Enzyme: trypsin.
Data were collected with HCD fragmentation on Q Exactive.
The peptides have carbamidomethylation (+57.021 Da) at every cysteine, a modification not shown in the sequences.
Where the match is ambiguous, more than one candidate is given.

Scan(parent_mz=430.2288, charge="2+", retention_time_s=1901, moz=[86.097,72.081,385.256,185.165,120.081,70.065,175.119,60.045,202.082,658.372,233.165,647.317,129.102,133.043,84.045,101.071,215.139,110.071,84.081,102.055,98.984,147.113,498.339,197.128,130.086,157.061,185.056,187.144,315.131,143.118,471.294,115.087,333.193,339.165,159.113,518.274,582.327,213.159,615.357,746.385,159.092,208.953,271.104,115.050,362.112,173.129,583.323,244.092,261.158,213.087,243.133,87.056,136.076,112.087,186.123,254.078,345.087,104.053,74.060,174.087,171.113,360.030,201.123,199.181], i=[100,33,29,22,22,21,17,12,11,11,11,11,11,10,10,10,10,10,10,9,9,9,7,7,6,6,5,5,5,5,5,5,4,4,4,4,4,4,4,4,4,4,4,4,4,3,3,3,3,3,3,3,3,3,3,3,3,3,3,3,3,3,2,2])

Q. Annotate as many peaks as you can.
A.
m/z 175.119: y1 +R
m/z 385.256: y3 +PL
m/z 498.339: y4 +L
m/z 658.372: y5 +C
m/z 202.082: b2 +SN
m/z 362.112: b3 +C
m/z 185.056: b2-17
m/z 345.087: b3-17
m/z 60.045: a1
m/z 174.087: a2
m/z 70.065: imm. P
m/z 86.097: imm. L/I
m/z 87.056: imm. N
m/z 112.087: imm. R-17
m/z 133.043: imm. C(cam)

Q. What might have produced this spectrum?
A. SNCLPLR
Probability: 95%
Runners-up: n/a